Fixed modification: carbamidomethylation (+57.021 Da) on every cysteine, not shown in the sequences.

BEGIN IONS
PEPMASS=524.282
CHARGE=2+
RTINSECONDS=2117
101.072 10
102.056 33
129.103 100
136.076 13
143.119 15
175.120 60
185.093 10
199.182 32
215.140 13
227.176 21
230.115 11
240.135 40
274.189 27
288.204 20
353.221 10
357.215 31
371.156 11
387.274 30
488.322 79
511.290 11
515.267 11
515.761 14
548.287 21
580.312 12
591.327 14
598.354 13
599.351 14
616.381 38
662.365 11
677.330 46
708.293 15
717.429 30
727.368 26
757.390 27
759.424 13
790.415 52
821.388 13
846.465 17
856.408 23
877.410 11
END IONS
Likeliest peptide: KELEMEIR
Confidence in the match: confident
PTMs: none
Elemental formula: C44H78N12O15S
Share of listed intensity explained: 31%
Bonds covered: 5 of 7
Measured neutral mass: 1046.549 Da
Fragment ions:
175.120	y(1)
288.204	y(2)
548.287	y(4)
677.330	y(5)
790.415	y(6)
240.135	b(2)-H2O
353.221	b(3)-H2O
856.408	b(7)-NH3
102.056	Imm-E

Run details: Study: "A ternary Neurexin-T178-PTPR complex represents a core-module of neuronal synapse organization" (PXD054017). Species listed for the study: Mus musculus and Rattus norvegicus. Digested with trypsin. Fragmentation used: HCD.